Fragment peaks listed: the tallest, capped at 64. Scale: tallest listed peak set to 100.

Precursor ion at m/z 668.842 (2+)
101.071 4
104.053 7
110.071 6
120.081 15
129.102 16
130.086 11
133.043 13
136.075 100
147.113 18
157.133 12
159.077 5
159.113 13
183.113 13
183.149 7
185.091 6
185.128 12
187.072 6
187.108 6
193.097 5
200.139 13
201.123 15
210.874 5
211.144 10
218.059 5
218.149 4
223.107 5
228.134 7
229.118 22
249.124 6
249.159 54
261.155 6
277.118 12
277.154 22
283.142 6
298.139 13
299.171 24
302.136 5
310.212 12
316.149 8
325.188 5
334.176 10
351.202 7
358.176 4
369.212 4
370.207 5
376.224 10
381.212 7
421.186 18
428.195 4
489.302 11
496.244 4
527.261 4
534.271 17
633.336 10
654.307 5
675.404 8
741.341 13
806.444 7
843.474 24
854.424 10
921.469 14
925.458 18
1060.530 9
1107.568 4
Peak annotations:
147.11  y1
261.16  y2
421.19  y3
534.27  y4
633.34  y5
843.47  y7
1060.53  y9
277.15  b2
334.18  b3
129.10  y1-H2O
130.09  y1-NH3
249.16  a2
310.21  internal PLV
428.20  internal LGC[Carbamidomethyl]P
133.04  imm. C(cam)
136.08  imm. Y
Peptide matches:
* YLGC[Carbamidomethyl]PLVLC[Carbamidomethyl]NK	99%
Mods: carbamidomethylation on C4 and carbamidomethylation on C9
Formula: C59H97N15O16S2
Backbone bonds with an ion: 8 of 10
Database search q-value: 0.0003
Order taken from the database: Y1-L2, P5-L6

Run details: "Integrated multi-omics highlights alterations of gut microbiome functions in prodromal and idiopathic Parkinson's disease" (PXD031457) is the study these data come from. Experimental condition: organism: human gut metagenome; material: feces. The enzyme used for digestion was trypsin. The instrument was Q Exactive HF.